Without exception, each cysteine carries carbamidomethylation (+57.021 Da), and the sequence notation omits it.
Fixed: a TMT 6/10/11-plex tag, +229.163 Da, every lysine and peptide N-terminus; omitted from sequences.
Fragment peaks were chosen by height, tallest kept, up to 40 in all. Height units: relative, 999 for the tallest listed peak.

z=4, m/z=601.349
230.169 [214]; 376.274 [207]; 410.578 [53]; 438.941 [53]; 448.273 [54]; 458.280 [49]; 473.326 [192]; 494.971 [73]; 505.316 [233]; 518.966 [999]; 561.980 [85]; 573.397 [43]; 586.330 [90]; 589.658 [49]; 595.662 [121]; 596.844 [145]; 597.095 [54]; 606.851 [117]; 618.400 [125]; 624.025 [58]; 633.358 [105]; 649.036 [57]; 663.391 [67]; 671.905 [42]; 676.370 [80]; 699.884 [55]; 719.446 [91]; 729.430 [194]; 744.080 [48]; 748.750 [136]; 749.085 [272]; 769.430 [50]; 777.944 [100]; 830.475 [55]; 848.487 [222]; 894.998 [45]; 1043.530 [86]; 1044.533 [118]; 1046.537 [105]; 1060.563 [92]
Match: IDREEKIPDETLEK (prob. 99%)
Modifications: only the fixed ones
Elemental formula: C97[13C]12H183N22[15N]3O34
Calculated mass: 2401.3673 Da
Share of listed intensity explained: 73%
Bonds covered: 10 of 13
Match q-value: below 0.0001
From protein: Acyl-CoA dehydrogenase family member 9 (ACAD9, A0ABI7WV24)
Protein's organism: Felis catus
Order not fixed by the main ion series: I1-D2, E5-K6, P8-D9
Peak identities: tag ion at 230.169, y1+ at 376.274, b6+++ at 410.578, b7+++ at 448.273, b2+ at 458.280, y2+ at 505.316, b9+++ at 518.966, b10+++ at 561.980, b11+++ at 595.662, prec-H2O++++ at 596.844, prec-NH3++++ at 597.095, b6-NH3++ at 606.851, y3+ at 618.400, b12+++ at 633.358, y12+++ at 649.036, b7-NH3++ at 663.391, b7++ at 671.905, b13+++ at 676.370, y4+ at 719.446, int(EEKI) at 729.430, b9-NH3++ at 769.430, b9++ at 777.944, y10++ at 830.475, y5+ at 848.487, y11++ at 894.998, y7+ at 1060.563

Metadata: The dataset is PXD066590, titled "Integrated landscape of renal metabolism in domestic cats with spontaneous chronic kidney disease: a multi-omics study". The sample is from Felis catus. The sample: material: kidney cortex. Digestion was done with trypsin. Instrument used: Orbitrap Fusion Lumos.